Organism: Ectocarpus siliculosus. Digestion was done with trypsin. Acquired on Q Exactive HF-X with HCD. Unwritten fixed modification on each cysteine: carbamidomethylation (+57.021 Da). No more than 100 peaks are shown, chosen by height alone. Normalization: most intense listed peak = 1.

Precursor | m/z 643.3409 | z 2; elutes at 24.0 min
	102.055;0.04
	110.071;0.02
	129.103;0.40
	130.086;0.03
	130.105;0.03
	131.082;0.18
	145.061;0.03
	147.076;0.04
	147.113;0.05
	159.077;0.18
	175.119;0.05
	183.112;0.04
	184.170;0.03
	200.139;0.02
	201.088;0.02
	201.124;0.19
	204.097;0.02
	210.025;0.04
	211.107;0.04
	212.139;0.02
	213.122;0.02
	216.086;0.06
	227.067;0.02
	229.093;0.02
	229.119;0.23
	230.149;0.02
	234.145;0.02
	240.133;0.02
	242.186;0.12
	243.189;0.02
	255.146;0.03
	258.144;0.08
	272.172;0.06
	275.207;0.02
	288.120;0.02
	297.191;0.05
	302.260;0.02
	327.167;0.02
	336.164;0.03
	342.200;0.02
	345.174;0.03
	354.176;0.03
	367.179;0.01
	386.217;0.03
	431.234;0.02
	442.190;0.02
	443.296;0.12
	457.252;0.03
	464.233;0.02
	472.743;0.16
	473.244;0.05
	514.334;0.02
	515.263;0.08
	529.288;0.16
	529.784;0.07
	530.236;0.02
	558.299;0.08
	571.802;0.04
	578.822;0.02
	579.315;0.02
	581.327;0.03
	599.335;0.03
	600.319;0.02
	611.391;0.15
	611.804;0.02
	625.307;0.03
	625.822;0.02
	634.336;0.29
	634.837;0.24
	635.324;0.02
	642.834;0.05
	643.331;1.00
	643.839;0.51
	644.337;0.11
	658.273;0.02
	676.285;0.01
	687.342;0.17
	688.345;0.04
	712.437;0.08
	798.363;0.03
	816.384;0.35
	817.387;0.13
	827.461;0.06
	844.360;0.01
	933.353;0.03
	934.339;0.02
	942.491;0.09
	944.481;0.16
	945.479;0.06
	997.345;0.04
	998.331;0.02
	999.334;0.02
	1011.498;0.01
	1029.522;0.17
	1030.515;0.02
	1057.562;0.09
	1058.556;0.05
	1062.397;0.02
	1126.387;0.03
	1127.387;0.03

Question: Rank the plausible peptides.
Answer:
* EVLKEETANPR | confident, 99%

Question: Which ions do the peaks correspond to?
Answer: y1 at 175.119 | y2 at 272.172 | y3 at 386.217 | y4 at 457.252 | y5 at 558.299 | y6 at 687.342 | y7 at 816.384 | y8 at 944.481 | y8(2+) at 472.743 | y9 at 1057.562 | y9(2+) at 529.288 | y10(2+) at 578.822 | b2 at 229.119 | b3 at 342.200 | b5 at 599.335 | y2-17 at 255.146 | y8-17(2+) at 464.233 | b2-18 at 211.107 | b5-18 at 581.327 | a1 at 102.055 | a2 at 201.124 | parent-18(2+) at 634.336 | int(KE-28) at 230.149 | int(KE-18) at 240.133 | int(LK) at 242.186 | int(KE) at 258.144 | int(LK) iso1 at 243.189 | y8(2+) iso1 at 473.244 | parent-18(2+) iso1 at 634.837 | y6 iso1 at 688.345 | y7 iso1 at 817.387 | y8 iso1 at 945.479 | y9 iso1 at 1058.556